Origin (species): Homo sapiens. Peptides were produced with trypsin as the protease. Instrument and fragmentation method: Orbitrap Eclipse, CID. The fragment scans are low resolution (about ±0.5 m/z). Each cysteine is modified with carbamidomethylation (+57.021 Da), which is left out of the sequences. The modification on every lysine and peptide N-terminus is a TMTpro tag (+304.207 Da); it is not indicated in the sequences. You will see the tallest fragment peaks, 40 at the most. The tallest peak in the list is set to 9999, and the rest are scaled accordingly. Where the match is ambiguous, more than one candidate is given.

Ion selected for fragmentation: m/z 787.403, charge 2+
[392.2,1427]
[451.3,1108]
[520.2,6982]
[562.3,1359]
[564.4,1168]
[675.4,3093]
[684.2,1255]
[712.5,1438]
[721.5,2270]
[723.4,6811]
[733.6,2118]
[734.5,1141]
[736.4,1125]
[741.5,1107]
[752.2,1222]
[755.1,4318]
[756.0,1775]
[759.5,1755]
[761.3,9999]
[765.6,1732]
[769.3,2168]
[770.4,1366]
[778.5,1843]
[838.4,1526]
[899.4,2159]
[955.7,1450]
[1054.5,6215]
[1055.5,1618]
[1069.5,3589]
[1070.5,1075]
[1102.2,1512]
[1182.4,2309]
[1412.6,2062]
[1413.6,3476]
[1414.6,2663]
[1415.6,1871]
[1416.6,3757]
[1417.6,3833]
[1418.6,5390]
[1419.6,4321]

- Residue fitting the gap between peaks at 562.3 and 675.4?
  The separation is 113.1, consistent with leucine or isoleucine (L/I) at residue mass 113.1.

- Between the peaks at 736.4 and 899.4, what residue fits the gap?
  It works out to 163.0, which fits tyrosine (Y) (residue mass 163.1).

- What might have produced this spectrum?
  SIGIYTDCQGR [0.99]

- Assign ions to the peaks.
  392.2: b1 | 520.2: y4 | 562.3: b3 | 675.4: b4 | 736.4: y6 | 778.5: prec-H2O++ | 838.4: b5 | 899.4: y7 | 1054.5: b7 | 1055.5: b7 iso1 | 1069.5: y9 | 1070.5: y9 iso1 | 1182.4: y10

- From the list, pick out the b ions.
  b1, b3, b4, b5 and b7.

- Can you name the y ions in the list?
  y4, y6, y7, y9 and y10.

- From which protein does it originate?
  Serine/threonine-protein kinase MRCK alpha (CDC42BPA, Q5VT25), residues 1429 to 1439.

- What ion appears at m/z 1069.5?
  The m/z 1069.5 peak is y9, meaning the last 9 residues (GIYTDCQGR), charge 1+.